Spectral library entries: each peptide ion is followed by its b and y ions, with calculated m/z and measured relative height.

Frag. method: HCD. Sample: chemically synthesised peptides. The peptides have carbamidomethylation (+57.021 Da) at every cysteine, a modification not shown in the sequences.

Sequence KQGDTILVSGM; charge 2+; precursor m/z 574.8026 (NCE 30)
150.058;100 y1,
207.080;75 y2,
257.161;2 b2,
294.112;80 y3,
314.182;1 b3,
322.174;3 b6++,
378.716;16 b7++,
393.180;14 y4,
428.250;6 b8++,
429.209;5 b4,
471.766;5 b9++,
500.277;6 b10++,
506.264;5 y5,
530.257;6 b5,
619.348;1 y6,
643.341;44 b6,
720.396;1 y7,
756.425;66 b7,
855.493;58 b8,
942.525;18 b9,
999.547;10 b10,
1020.503;1 y10

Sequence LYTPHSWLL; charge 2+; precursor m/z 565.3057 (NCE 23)
132.102;31 y1,
245.186;19 y2,
277.155;49 b2,
378.202;14 b3,
427.232;3 y7++,
443.216;6 b7++,
499.758;16 b8++,
508.764;4 y8++,
518.297;2 y4,
612.314;3 b5,
655.356;19 y5,
699.346;2 b6,
752.409;33 y6,
853.457;100 y7,
885.425;24 b7,
998.509;40 b8,
1016.520;22 y8

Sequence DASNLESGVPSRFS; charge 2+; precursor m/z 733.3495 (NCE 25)
187.071;5 b2,
253.118;2 y2,
274.103;3 b3,
388.146;6 b4,
409.219;1 y3,
496.251;2 y4,
501.230;14 b5,
593.304;100 y5,
596.801;1 y11++,
607.294;1 b12++,
630.273;7 b6,
640.318;2 y12++,
680.828;2 b13++,
692.373;5 y6,
717.305;3 b7,
749.394;16 y7,
774.326;5 b8,
836.426;31 y8,
873.395;14 b9,
965.469;30 y9,
1078.553;8 y10,
1192.596;3 y11,
1213.581;1 b12,
1279.628;1 y12

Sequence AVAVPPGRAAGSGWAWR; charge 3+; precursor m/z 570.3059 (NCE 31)
171.113;15 b2,
175.119;3 y1,
242.150;25 b3,
341.218;3 b4,
432.235;1 y3,
587.797;1 y11++,
636.323;12 y12++,
675.336;1 y5,
684.850;100 y13++,
734.384;8 y14++,
769.902;31 y15++,
819.390;1 y7,
890.427;1 y8,
961.464;1 y9

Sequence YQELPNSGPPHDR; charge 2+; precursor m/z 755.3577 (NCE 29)
175.119;4 y1,
290.146;2 y2,
292.129;38 b2,
421.172;47 b3,
427.205;1 y3,
488.733;10 y9++,
524.258;2 y4,
534.256;9 b4,
545.275;4 y10++,
609.797;2 y11++,
621.310;9 y5,
631.309;1 b5,
673.826;1 y12++,
678.332;9 y6,
765.364;6 y7,
879.407;4 y8,
889.405;1 b8,
976.460;100 y9,
1089.544;12 y10,
1218.586;20 y11

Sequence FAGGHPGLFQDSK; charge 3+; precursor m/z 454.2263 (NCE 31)
147.113;14 y1,
219.113;20 b2,
234.145;58 y2,
276.134;3 b3,
349.172;11 y3,
446.232;24 y8++,
470.215;7 b5,
477.230;9 y4,
506.754;1 b10++,
514.762;10 y9++,
571.783;53 y11++,
607.302;71 y12++,
624.289;15 b7,
624.299;15 y5,
737.373;12 b8,
737.383;12 y6,
794.404;18 y7,
884.441;1 b9,
891.457;100 y8